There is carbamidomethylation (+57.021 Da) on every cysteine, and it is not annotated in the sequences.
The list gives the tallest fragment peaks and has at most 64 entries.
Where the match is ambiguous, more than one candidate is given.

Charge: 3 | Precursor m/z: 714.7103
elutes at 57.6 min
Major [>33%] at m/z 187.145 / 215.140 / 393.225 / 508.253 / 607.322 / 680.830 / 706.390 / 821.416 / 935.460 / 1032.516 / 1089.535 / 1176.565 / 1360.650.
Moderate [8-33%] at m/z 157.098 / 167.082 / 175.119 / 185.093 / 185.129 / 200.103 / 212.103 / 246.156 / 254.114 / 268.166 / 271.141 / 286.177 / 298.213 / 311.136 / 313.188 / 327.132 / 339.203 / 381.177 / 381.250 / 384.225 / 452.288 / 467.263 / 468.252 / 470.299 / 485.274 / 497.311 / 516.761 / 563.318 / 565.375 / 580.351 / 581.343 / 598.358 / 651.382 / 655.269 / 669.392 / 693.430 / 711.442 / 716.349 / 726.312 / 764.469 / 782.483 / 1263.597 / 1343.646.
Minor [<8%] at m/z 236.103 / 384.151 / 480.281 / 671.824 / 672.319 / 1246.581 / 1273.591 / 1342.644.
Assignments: 175.12 = y1+ +R, 246.16 = y2+ +A, 393.23 = y3+ +F, 508.25 = y4+ +D, 607.32 = y5+ +V, 706.39 = y6+ +V, 821.42 = y7+ +D, 935.46 = y8+ +N, 1032.52 = y9+ +P, 516.76 = y9++, 1089.54 = y10+ +G, 1176.57 = y11+ +S, 1263.60 = y12+ +S, 1360.65 = y13+ +P, 680.83 = y13++, 716.35 = y14++ +A, 215.14 = b2+ +TL, 286.18 = b3+ +A, 485.27 = b5+ +QA, 598.36 = b6+ +L, 711.44 = b7+ +L, 782.48 = b8+ +A, 1246.58 = y12-NH3+, 1342.64 = y13-H2O+, 671.82 = y13-H2O++, 672.32 = y13-NH3++, 268.17 = b3-H2O+, 467.26 = b5-H2O+, 468.25 = b5-NH3+, 580.35 = b6-H2O+, 693.43 = b7-H2O+, 764.47 = b8-H2O+, 187.15 = a2+, 157.10 = int PS-CO, 167.08 = int PS-H2O, 185.09 = int PS, 185.13 = int LA, 200.10 = int AQ, 212.10 = int PN, 271.14 = int AQA, 298.21 = int ALL, 313.19 = int LAQ, 327.13 = int PND, 384.15 = int GPND, 384.23 = int LAQA, 1343.65 = y13-H2O+ M+1
Match: TLAQALLAPSSGPNDVVDFAR
Confidence: near certain
Competing matches: none
PTMs: none; Chemical formula: C94H152N26O31; Precursor mass error: -1.2 ppm; Matched intensity: 86%; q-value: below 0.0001; Taxon: Gibberella zeae; Measured neutral mass: 2141.109 Da; Order taken from the database: T1-L2, Q4-A5

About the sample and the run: Taxon: Fusarium graminearum. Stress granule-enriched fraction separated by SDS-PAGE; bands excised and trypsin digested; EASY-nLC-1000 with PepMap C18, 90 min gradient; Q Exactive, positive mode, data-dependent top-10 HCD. The sample: extract: stress granule-enriched fraction. Proteolytic enzyme: trypsin. Mass spectrometer: Q Exactive.